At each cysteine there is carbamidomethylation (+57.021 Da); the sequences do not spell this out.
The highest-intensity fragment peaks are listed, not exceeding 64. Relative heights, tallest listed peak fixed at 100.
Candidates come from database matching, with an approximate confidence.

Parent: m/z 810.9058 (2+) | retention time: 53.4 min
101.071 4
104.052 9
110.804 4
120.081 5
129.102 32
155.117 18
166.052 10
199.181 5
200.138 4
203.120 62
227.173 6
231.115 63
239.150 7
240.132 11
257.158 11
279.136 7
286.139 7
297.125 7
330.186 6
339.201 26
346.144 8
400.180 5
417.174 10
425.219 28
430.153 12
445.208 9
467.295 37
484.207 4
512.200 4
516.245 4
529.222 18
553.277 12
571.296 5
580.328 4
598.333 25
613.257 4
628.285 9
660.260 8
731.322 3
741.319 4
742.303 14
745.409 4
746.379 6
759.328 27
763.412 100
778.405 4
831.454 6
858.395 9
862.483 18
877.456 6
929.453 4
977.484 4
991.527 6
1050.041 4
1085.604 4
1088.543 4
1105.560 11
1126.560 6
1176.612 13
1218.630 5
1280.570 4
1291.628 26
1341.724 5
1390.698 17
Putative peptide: VMVDANEVPIQKMF
How sure: high
Modified residues: none; Mass error: -5.0 ppm; Matched intensity: 74%; Backbone bonds with an ion: 10 of 13; Protein: Glycine amidinotransferase, mitochondrial (GATM, P50440); Protein's organism: Homo sapiens; Order taken from the database: V1-M2, P9-I10, M13-F14
Ion assignments:
101.071 4 immonium Q
104.052 9 immonium M
110.804 4 unassigned
120.081 5 immonium F
129.102 32 unassigned
155.117 18 unassigned
166.052 10 unassigned
199.181 5 unassigned
200.138 4 unassigned
203.120 62 a2
227.173 6 unassigned
231.115 63 b2
239.150 7 unassigned
240.132 11 unassigned
257.158 11 internal-QK
279.136 7 unassigned
286.139 7 internal-VDA
297.125 7 y2
330.186 6 b3
339.201 26 internal-PIQ
346.144 8 internal-MVD
400.180 5 internal-VDAN
417.174 10 internal-MVDA
425.219 28 y3
430.153 12 internal-DANE
445.208 9 b4
467.295 37 internal-PIQK
484.207 4 unassigned
512.200 4 unassigned
516.245 4 b5
529.222 18 unassigned
553.277 12 y4
571.296 5 unassigned
580.328 4 unassigned
598.333 25 internal-PIQKM
613.257 4 b6-NH3
628.285 9 unassigned
660.260 8 unassigned
731.322 3 unassigned
741.319 4 b7-H2O
742.303 14 b7-NH3
745.409 4 unassigned
746.379 6 y6-NH3
759.328 27 b7
763.412 100 y6
778.405 4 unassigned
831.454 6 unassigned
858.395 9 b8
862.483 18 y7
877.456 6 unassigned
929.453 4 unassigned
977.484 4 unassigned
991.527 6 y8
1050.041 4 unassigned
1085.604 4 unassigned
1088.543 4 y9-NH3
1105.560 11 y9
1126.560 6 unassigned
1176.612 13 y10
1218.630 5 unassigned
1280.570 4 unassigned
1291.628 26 y11
1341.724 5 unassigned
1390.698 17 y12

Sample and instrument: The sample was sourced from Homo sapiens. Dissociation method: HCD.